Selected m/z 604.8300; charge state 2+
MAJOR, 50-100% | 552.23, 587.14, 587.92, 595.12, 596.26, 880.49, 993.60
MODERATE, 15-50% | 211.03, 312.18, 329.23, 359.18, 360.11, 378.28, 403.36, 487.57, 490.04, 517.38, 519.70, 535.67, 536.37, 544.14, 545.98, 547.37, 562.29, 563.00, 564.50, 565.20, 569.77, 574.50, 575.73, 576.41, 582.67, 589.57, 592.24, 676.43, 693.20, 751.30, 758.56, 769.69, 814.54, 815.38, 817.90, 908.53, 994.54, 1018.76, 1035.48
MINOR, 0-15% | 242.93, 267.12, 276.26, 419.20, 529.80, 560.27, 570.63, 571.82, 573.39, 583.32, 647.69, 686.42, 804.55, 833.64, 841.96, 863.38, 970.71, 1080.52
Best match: SKLEFVQETK
Probability correct: 90%
Calculated mass: 1207.6449 Da
Mass error: +0.5 ppm
Intensity explained: 19%
Bond coverage: 3 of 9
From protein: UPF0310 protein YdcG (ydcG, P96624)
Residues: 103-112
Order not fixed by the main ion series: S1-K2, F5-K10
Fragment assignments:
* 312.18 = b3-NH3
* 329.23 = b3
* 359.18 = y3-H2O
* 686.42 = b6-H2O
* 751.30 = y6
* 814.54 = b7-H2O
* 880.49 = y7
* 993.60 = y8
* 994.54 = y8 iso1

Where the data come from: Species sampled: Bacillus subtilis subsp. subtilis str. 168. Protein digestion was performed with trypsin. How were the ions fragmented? By CID. MS2 resolution: low (0.5 m/z tolerance).